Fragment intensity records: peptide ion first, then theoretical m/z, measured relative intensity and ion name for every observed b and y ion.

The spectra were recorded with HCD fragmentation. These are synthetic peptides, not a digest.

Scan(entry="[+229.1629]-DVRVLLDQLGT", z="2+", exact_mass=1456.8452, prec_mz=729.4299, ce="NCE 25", peaks={
    177.09: (1, "y2"),
    290.17: (2, "y3"),
    345.20: (23, "b1"),
    406.76: (2, "b5++"),
    418.23: (6, "y4"),
    444.27: (1, "b2"),
    463.31: (5, "b6++"),
    520.82: (100, "b7++"),
    533.26: (1, "y5"),
    584.85: (22, "b8++"),
    600.37: (1, "b3"),
    641.39: (56, "b9++"),
    669.90: (35, "b10++"),
    812.52: (1, "b5"),
    1040.63: (4, "b7"),
    1113.66: (7, "y10")
})

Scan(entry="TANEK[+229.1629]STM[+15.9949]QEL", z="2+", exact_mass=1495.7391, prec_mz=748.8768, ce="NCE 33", peaks={
    132.10: (27, "y1"),
    173.09: (30, "b2"),
    261.14: (6, "y2"),
    287.14: (16, "b3"),
    389.20: (25, "y3"),
    416.18: (11, "b4"),
    481.26: (7, "b7++"),
    536.24: (26, "y4"),
    554.78: (12, "b8++"),
    618.81: (38, "b9++"),
    662.83: (9, "y9++"),
    683.33: (41, "b10++"),
    724.32: (8, "y6"),
    773.44: (100, "b5"),
    860.47: (56, "b6"),
    961.52: (68, "b7"),
    1081.58: (17, "y7"),
    1108.55: (50, "b8"),
    1210.62: (9, "y8"),
    1236.61: (7, "b9")
})

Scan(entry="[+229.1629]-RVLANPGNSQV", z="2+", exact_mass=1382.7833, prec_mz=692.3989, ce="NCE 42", peaks={
    118.09: (4, "y1"),
    246.14: (7, "y2"),
    333.18: (2, "y3"),
    386.27: (25, "b1"),
    392.26: (51, "b5++"),
    440.78: (30, "b6++"),
    469.29: (72, "b7++"),
    485.34: (8, "b2"),
    526.31: (74, "b8++"),
    569.83: (37, "b9++"),
    598.42: (16, "b3"),
    601.29: (15, "y6"),
    633.86: (9, "b10++"),
    669.46: (25, "b4"),
    783.50: (100, "b5"),
    880.56: (4, "b6"),
    937.58: (19, "b7"),
    1051.62: (22, "b8"),
    1138.65: (5, "b9")
})

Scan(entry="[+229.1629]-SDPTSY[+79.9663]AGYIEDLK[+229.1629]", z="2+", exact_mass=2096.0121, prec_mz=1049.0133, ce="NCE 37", peaks={
    317.20: (11, "b1"),
    376.28: (29, "y1"),
    432.23: (100, "b2"),
    489.36: (44, "y2"),
    529.28: (1, "b3"),
    604.39: (11, "y3"),
    630.33: (5, "b4"),
    717.36: (4, "b5"),
    733.43: (10, "y4"),
    846.51: (6, "y5"),
    960.39: (2, "b6"),
    1031.43: (2, "b7"),
    1066.60: (7, "y7"),
    1088.45: (2, "b8"),
    1137.64: (4, "y8"),
    1251.51: (2, "b9"),
    1364.60: (1, "b10"),
    1467.70: (2, "y10"),
    1608.67: (1, "b12"),
    1665.80: (3, "y12")
})

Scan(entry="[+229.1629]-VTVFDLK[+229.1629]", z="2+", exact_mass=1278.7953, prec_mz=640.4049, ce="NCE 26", peaks={
    329.24: (51, "b1"),
    376.28: (24, "y1"),
    430.29: (28, "b2"),
    489.36: (100, "y2"),
    529.35: (26, "b3"),
    604.39: (18, "y3"),
    676.42: (11, "b4"),
    751.46: (39, "y4"),
    791.45: (76, "b5"),
    850.52: (17, "y5"),
    904.53: (11, "b6"),
    951.57: (59, "y6")
})